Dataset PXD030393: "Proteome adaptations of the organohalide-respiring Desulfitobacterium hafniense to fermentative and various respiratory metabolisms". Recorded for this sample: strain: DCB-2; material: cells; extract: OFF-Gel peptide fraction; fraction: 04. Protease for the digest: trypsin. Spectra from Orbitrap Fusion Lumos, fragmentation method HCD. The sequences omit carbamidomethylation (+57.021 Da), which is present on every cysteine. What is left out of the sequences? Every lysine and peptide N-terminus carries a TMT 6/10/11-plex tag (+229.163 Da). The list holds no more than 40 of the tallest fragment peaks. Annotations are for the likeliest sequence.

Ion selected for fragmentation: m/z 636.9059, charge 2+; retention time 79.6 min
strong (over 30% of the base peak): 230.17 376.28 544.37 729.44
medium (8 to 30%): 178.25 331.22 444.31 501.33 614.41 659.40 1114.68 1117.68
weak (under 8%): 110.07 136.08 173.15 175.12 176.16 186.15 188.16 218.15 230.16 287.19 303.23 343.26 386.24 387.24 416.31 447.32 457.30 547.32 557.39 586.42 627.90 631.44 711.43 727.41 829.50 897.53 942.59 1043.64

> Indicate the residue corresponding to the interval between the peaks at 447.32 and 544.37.
Observed 97.05, residue mass 97.05, matched to proline (P).

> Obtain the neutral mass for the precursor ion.
With 1.00728 as the proton mass, (m/z − 1.00728) × 2 = 1271.797 Da.

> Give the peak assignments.
cleaved tag (230.17) | a1 (303.23) | b1 (331.22) | y1 (376.28) | a2 (416.31) | b2 (444.31) | y2 (447.32) | b3 (501.33) | y3 (544.37) | a4 (586.42) | b4 (614.41) | prec-H2O++ (627.90) | y4 (659.40) | b5-H2O (711.43) | b5 (729.44) | y6 (829.50) | b7 (897.53) | y7 (942.59)

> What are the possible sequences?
{"TLGIDPAK": "99%"}

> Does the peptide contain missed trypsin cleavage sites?
No, none.